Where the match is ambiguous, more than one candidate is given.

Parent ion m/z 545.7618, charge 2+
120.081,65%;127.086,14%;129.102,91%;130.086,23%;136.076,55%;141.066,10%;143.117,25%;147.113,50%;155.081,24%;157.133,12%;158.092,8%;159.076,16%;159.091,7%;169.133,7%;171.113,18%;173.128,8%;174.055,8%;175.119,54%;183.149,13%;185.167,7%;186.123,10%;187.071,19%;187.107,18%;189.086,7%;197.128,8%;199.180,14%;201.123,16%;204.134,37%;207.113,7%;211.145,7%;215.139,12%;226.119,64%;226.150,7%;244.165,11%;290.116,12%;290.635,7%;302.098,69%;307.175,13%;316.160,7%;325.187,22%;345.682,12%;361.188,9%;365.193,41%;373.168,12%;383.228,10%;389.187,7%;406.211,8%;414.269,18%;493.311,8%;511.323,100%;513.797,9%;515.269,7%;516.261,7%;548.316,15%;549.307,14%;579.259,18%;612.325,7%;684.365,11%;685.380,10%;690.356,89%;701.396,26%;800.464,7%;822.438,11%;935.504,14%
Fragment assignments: y(1)-NH3 (158.092); a(2) (159.076); Imm-W (159.091); y(1) (175.119); b(2) (187.071); b(3) (302.098); y(5)(2+) (345.682); y(2) (365.193); y(5) (690.356)
Candidates, best first: {"ADDVPLDW[Trp->Kynurenin]R": "good, 90%"}
Modifications: oxidation to kynurenine on W8; Precursor mass error: -0.0 ppm; Intensity explained: 23%; Source protein: ATP sulfurylase 1, chloroplastic (APS1, Q9LIK9); Precursor neutral mass: 1089.509 Da; Order not fixed by the main ion series: A1-D2, P5-D7

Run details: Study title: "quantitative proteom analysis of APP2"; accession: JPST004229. This one is from Arabidopsis thaliana. The study examines how Rubisco large subunit (RbcL) in Arabidopsis is processed at its N-terminus by chloroplast aminopeptidases (MetAP1C, AMPP2) and the acetyltransferase GNAT7. It asks how disrupting this pathway affects Rubisco assembly, stimulation and stability. This dataset is a quantitative proteome analysis related to AMPP2. Enzymatic digestion was performed using trypsin. Peptides were fragmented with HCD and the spectra were recorded on Orbitrap Exploris 480.